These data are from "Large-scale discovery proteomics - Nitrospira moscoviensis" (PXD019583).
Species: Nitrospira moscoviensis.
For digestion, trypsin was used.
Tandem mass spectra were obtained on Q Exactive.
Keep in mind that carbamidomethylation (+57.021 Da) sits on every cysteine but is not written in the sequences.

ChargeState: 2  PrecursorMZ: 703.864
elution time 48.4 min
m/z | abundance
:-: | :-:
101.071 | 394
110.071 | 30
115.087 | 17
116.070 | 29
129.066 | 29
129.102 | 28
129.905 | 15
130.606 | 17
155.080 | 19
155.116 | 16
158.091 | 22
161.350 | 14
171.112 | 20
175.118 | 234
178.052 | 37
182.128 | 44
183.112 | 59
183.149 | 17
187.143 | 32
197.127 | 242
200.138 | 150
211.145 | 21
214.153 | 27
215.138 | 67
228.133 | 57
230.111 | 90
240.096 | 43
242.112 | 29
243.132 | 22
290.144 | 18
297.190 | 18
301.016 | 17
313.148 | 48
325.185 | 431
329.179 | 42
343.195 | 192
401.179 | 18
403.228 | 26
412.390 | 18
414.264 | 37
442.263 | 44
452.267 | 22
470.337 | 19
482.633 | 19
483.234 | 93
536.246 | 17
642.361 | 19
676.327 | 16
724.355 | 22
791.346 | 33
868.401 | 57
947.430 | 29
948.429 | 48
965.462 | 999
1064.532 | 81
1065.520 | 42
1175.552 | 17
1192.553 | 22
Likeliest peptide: LTQVPGSSAYLDR
ID confidence: firm
PTMs: none | Elemental formula: C61H99N17O21 | Theoretical neutral mass: 1405.7201 Da | Explained intensity: 80% | Cleavages seen: 8 of 12 | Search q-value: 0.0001 | Protein's organism: Nitrospira moscoviensis | Precursor neutral mass: 1405.713 Da
Assigned peaks: 101.071 -> immonium Q; 155.080 -> int(PG); 158.091 -> y_1-NH3; 175.118 -> y_1; 187.143 -> a_2; 197.127 -> b_2-H2O; 200.138 -> int(QV-CO); 215.138 -> b_2; 228.133 -> int(QV); 230.111 -> int(TQ); 242.112 -> int(PGS); 290.144 -> y_2; 325.185 -> b_3-H2O; 329.179 -> int(TQV); 343.195 -> b_3; 403.228 -> y_3; 442.263 -> b_4; 483.234 -> y_9++; 724.355 -> y_6; 868.401 -> y_8; 948.429 -> y_9-NH3; 965.462 -> y_9; 1064.532 -> y_10; 1175.552 -> y_11-NH3